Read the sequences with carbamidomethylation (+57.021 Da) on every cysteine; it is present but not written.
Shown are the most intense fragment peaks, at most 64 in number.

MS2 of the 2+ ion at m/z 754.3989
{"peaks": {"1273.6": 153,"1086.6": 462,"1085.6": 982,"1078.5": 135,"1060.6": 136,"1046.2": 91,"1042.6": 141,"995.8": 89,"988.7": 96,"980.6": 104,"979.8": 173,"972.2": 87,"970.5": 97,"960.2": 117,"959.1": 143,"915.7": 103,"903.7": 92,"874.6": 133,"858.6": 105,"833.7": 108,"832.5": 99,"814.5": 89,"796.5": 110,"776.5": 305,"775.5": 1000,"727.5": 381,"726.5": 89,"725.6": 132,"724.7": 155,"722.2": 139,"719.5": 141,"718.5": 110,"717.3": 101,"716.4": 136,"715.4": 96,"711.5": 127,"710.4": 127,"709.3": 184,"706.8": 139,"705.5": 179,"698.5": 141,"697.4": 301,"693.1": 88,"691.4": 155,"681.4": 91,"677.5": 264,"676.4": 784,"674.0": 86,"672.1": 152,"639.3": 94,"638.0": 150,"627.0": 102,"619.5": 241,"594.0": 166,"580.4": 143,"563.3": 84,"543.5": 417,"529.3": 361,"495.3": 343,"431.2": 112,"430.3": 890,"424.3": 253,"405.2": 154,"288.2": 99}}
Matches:
#1 YASTPNVVFVPSAR (prob. 0.99)
Theoretical neutral mass: 1506.7831 Da
Backbone bonds with an ion: 9 of 13
Organism: Trypanosoma cruzi
Observed mass: 1506.783 Da
Stretches of unproven order: Y1-A2, P11-R14
Peak labels: [(405.2, "b(4)-H2O"), (430.3, "y(4)"), (431.2, "y(4) M+1"), (529.3, "y(5)"), (543.5, "y(10)^2"), (594.0, "y(11)^2"), (676.4, "y(6)"), (677.5, "y(6) M+1"), (715.4, "b(7)-H2O"), (716.4, "b(7)-NH3"), (775.5, "y(7)"), (776.5, "y(7) M+1"), (814.5, "b(8)-H2O"), (832.5, "b(8)"), (874.6, "y(8)"), (970.5, "y(9)-H2O"), (988.7, "y(9)"), (1060.6, "b(10)-H2O"), (1078.5, "b(10)"), (1085.6, "y(10)"), (1086.6, "y(10) M+1"), (1273.6, "y(12)")]

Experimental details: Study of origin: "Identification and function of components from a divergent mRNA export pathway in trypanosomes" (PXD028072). The sample was taken from Trypanosoma cruzi Dm28c. Conditions of this sample: strain: Dm28c; treatment: pull-down bait TcSub2. Proteolysis was carried out with trypsin. Instrument of acquisition: LTQ Orbitrap XL ETD. Expect fragment mass errors of up to 0.5 m/z.